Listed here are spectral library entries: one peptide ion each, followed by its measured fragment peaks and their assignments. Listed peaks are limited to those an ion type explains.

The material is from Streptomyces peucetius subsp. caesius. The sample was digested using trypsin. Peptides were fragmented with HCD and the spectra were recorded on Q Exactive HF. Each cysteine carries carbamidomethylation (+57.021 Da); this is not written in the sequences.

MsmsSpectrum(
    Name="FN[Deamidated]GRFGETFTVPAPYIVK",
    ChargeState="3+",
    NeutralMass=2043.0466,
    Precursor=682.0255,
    masses=np.array([1257.595,1158.516,1140.517,1057.469,987.598,910.405,892.388,869.512,809.356,787.472,690.427,641.365,619.381,571.265,570.763,522.324,473.273,429.215,394.238,374.207,359.265,332.161,246.181]),
    heights=np.array([7.0,11.7,32.3,11.8,6.6,20.7,17.3,11.8,19.2,100.0,11.6,16.1,66.7,8.1,7.6,5.4,17.8,23.5,17.3,42.3,12.2,11.9,10.6]),
    ion=["b11","b10","b10-18","b9","y9","b8","b8-18","y8-17","b7","y7","y6","PAPYIV internal","y5","b10-18(2+) M+1","b10-18(2+)","y4","PYIV internal","PAPY internal","y7(2+)","PYI internal","y3","APY internal","y2"]
)
Match probability: 0.90

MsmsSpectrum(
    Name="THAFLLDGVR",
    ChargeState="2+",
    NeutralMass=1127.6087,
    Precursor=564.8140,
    masses=np.array([890.511,872.495,819.472,672.405,559.326,514.291,457.219,446.239,429.214,331.210,310.151,292.140,274.188,239.114,221.104,211.120,209.106,175.119,158.093,120.081,112.087,110.072,88.040,86.097]),
    heights=np.array([80.3,5.2,42.7,17.5,12.5,15.0,5.7,5.8,3.8,69.2,36.0,7.5,5.8,100.0,9.3,15.2,15.9,46.2,9.3,27.1,5.6,41.8,3.6,88.4]),
    ion=["y8","y8-18","y7","y6","y5","y9(2+)","b4","y4","y4-17","y3","b3","b3-18","y2","b2","b2-18","a2","HA internal","y1","y1-17","imm F","imm R-17","imm H","imm D","imm L/I"]
)
Match probability: 0.99

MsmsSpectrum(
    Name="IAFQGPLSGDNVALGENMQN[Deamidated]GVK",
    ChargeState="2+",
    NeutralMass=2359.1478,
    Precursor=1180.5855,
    masses=np.array([1900.920,1843.893,1633.751,1616.710,1615.738,1546.721,1529.694,1489.712,1374.665,1260.619,1199.591,1161.559,1144.535,1143.546,1090.520,1072.498,977.435,960.419,959.422,920.414,902.397,791.371,774.350,677.330,614.325,546.292,529.263,517.278,489.281,470.221,460.253,418.230,404.194,396.224,355.197,347.173,333.155,332.196,303.203,298.175,285.156,283.140,276.135,268.165,246.181,242.149,219.113,211.144,191.119,186.087,185.129,183.149,171.113]),
    heights=np.array([24.5,14.5,35.1,8.2,6.4,42.9,6.8,11.0,24.3,14.7,6.5,85.0,8.2,10.5,52.1,8.4,100.0,12.0,9.3,15.0,5.4,36.7,6.8,22.6,6.5,17.4,23.4,11.4,6.2,11.3,6.6,92.7,15.5,5.9,8.8,12.0,9.2,14.8,53.1,6.6,5.2,6.3,55.4,11.5,6.4,5.4,9.8,7.6,10.2,7.8,32.7,13.7,5.9]),
    ion=["y19","y18","y16","y16-17","y16-18","y15","y15-17","y14","y13","y12","b12","y11","y11-17","y11-18","y10","y10-18","y9","y9-17","y9-18","y8","y8-18","y7","y7-17","y6","b6","y5","y5-17","b5","a5","PLSGD internal","b4","y4","AFQG internal","QGPL internal","GPLS internal","AFQ internal","FQG internal","b3","y3","PLS internal","NVA internal","QGP internal","FQ internal","GPL internal","y2","ALG internal","AF internal","PL internal","AF-28 internal","QG internal","b2","PL-28 internal","VA internal"]
)
Match probability: 0.99